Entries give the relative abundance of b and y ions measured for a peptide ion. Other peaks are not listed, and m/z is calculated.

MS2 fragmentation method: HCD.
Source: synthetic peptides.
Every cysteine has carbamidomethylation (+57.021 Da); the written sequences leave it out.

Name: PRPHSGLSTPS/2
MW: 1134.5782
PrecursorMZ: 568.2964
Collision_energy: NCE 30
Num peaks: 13
203.103 100 y2
254.161 14 b2
304.150 6 y3
316.667 5 b6^2
373.209 14 b7^2
416.725 10 b8^2
467.249 14 b9^2
488.273 6 b4
632.326 3 b6
745.410 12 b7
832.442 3 b8
882.432 6 y9
933.490 20 b9

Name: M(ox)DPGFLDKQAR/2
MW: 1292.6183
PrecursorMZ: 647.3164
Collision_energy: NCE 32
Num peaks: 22
175.119 2 y1
246.156 2 y2
263.070 9 b2
360.122 1 b3
365.714 1 y6^2
374.215 3 y3
417.144 1 b4
439.248 4 y7^2
467.759 6 y8^2
502.310 11 y4
516.285 100 y9^2
564.212 1 b5
573.799 1 y10^2
617.337 10 y5
677.296 1 b6
730.421 10 y6
792.323 1 b7
877.489 4 y7
934.510 8 y8
1031.563 18 y9
1048.477 1 b9
1146.590 1 y10

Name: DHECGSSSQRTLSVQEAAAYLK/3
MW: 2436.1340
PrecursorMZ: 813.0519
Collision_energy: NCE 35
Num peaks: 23
147.113 32 y1
253.093 100 b2
260.197 26 y2
382.136 32 b3
423.260 13 y3
494.297 9 y4
542.166 3 b4
565.334 3 y5
572.725 3 b10^2
636.372 4 y6
679.791 8 b12^2
723.307 13 b13^2
772.842 8 b14^2
789.436 2 y14^2
836.871 24 b15^2
893.473 2 y8
901.392 23 b16^2
936.911 16 b17^2
948.495 5 y18^2
972.429 13 b18^2
1007.948 5 b19^2
1028.510 5 y19^2
1093.031 9 y20^2

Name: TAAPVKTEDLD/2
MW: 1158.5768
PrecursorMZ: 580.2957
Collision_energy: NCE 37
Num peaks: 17
134.045 12 y1
173.092 100 b2
244.129 13 b3
247.129 5 y2
341.182 2 b4
440.250 2 b5
458.735 10 y8^2
568.345 1 b6
592.246 2 y5
669.393 2 b7
720.341 18 y6
798.436 1 b8
819.409 7 y7
913.463 9 b9
916.462 15 y8
987.499 4 y9
1058.536 1 y10

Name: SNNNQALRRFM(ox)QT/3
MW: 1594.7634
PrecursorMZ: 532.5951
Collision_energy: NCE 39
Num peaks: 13
120.066 44 y1
202.082 100 b2
248.124 12 y2
316.125 7 b3
484.261 20 y7^2
519.779 30 y8^2
527.779 7 b9^2
583.809 34 y9^2
601.313 6 b10^2
640.830 40 y10^2
697.852 74 y11^2
738.860 4 b12^2
754.873 8 y12^2

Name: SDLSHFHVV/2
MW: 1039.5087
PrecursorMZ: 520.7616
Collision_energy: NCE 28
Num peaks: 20
118.086 9 y1
203.066 23 b2
217.155 28 y2
316.150 14 b3
319.674 10 y5^2
354.214 15 y3
363.190 12 y6^2
403.182 5 b4
412.688 100 b7^2
419.732 44 y7^2
462.222 52 b8^2
477.246 12 y8^2
501.282 16 y4
540.241 11 b5
638.341 19 y5
687.310 17 b6
725.373 43 y6
824.369 97 b7
838.457 16 y7
923.437 8 b8

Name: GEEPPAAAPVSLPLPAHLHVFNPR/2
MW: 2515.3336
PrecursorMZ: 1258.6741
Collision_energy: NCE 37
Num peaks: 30
175.119 20 y1
187.071 28 b2
272.172 17 y2
316.114 10 b3
386.215 7 y3
413.167 7 b4
510.219 3 b5
533.283 19 y4
581.257 10 b6
632.352 14 y5
652.294 30 b7
699.394 11 y12^2
723.331 36 b8
755.936 3 y13^2
769.410 34 y6
799.452 4 y14^2
882.494 17 y7
897.512 7 y16^2
1019.553 18 y8
1090.590 4 y9
1101.121 12 y21^2
1171.618 5 b23^2
1187.643 52 y10
1300.727 6 y11
1397.780 100 y12
1510.864 10 y13
1597.896 17 y14
1794.017 51 y16
1865.054 10 y17
1936.092 3 y18

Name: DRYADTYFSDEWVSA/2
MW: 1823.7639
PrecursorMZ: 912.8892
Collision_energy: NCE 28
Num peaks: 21
177.087 26 y2
272.135 3 b2
276.155 11 y3
462.235 2 y4
506.236 7 b4
516.725 7 b8^2
560.241 3 b9^2
617.754 8 b10^2
621.263 15 b5
682.276 17 b11^2
722.310 9 b6
775.315 34 b12^2
824.849 13 b13^2
868.365 5 b14^2
885.374 25 b7
1032.442 34 b8
1119.474 12 b9
1234.501 21 b10
1363.544 100 b11
1549.623 33 b12
1648.691 10 b13